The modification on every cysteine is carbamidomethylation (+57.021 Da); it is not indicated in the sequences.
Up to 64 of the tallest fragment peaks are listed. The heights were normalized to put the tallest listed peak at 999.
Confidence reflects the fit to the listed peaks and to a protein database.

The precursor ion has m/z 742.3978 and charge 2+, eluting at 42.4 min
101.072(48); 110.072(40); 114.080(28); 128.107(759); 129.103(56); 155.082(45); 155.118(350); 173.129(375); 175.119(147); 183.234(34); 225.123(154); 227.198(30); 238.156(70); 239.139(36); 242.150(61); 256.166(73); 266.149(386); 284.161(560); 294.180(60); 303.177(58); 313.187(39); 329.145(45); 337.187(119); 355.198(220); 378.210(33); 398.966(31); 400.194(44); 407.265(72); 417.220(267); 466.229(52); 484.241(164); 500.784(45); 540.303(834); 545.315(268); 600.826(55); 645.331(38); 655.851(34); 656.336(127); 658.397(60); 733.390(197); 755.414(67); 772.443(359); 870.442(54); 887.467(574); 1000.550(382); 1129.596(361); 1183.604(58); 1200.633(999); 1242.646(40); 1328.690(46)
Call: (+42.01)-LQAEIDNIKNQR (prob. 85%); another sequence or form (prob. 15%)
Molecular formula: C62H106N20O22
Intensity explained: 73%
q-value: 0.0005
Source protein: Keratin, type II cytoskeletal 7 (KRT7, P08729)
Species: Homo sapiens
Residues whose order the peaks leave open: none
Peak assignments: imm. Q = 101.07 | a1 = 128.11 | y1 = 175.12 | a2 = 256.17 | b2-H2O = 266.15 | b2 = 284.16 | y2 = 303.18 | int(QAE) = 329.15 | b3-H2O = 337.19 | b3 = 355.20 | y6-NH3++ = 378.21 | y3-NH3 = 400.19 | y3 = 417.22 | b4-H2O = 466.23 | b4 = 484.24 | y8++ = 500.78 | y4 = 545.32 | y10++ = 600.83 | y11-NH3++ = 656.34 | y5 = 658.40 | prec-H2O++ = 733.39 | y6-NH3 = 755.41 | y6 = 772.44 | y7-NH3 = 870.44 | y7 = 887.47 | y8 = 1000.55 | y9 = 1129.60 | y10-NH3 = 1183.60 | y10 = 1200.63 | y11 = 1328.69

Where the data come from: The sample was sourced from Homo sapiens. The peptides come from proteins digested with trypsin. What were the spectra measured on? Q Exactive HF.